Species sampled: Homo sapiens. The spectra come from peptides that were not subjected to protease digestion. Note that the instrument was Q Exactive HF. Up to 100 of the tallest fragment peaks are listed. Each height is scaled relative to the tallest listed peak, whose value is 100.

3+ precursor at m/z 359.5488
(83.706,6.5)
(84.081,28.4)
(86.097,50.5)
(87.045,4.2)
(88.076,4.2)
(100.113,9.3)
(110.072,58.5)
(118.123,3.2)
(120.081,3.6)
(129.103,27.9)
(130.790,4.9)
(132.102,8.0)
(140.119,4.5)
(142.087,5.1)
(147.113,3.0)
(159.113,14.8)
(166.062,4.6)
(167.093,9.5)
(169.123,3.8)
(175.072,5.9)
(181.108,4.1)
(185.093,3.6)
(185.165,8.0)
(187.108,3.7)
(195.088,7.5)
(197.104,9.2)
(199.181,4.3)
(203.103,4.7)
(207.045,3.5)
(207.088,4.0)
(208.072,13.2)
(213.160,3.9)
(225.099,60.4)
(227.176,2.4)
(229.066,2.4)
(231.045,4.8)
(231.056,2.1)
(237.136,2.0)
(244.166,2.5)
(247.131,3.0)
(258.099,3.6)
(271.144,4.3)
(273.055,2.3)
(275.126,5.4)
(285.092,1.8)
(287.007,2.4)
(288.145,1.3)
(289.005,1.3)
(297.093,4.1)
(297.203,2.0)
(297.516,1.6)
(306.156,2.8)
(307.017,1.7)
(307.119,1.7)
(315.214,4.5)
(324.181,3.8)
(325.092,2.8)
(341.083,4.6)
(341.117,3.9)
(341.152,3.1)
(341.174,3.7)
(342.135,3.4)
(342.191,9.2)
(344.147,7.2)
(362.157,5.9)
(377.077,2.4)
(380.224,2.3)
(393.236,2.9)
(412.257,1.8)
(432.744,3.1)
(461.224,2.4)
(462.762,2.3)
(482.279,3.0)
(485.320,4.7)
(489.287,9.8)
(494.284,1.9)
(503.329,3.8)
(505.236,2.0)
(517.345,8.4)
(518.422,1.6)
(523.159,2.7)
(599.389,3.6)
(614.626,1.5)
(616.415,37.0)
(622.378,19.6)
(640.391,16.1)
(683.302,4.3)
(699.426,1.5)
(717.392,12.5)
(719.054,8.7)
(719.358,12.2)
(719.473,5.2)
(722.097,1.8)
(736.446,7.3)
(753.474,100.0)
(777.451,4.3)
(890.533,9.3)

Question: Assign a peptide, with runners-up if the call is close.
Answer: VSHHVRTKL (almost certain, 99%)

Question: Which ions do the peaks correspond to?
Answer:
Imm-K-NH3 84.081
Imm-L/I 86.097
Imm-H 110.072
y1 132.102
a2 159.113
b2 187.108
y7³⁺ 297.516
b3-H2O 306.156
int SHH-H2O 344.147
int SHH 362.157
int HVR 393.236
b4 461.224
int VRTK 485.320
y8²⁺ 489.287
int HVRT 494.284
y4 517.345
y5-NH3 599.389
y5 616.415
y6-NH3 736.446
y6 753.474
y7 890.533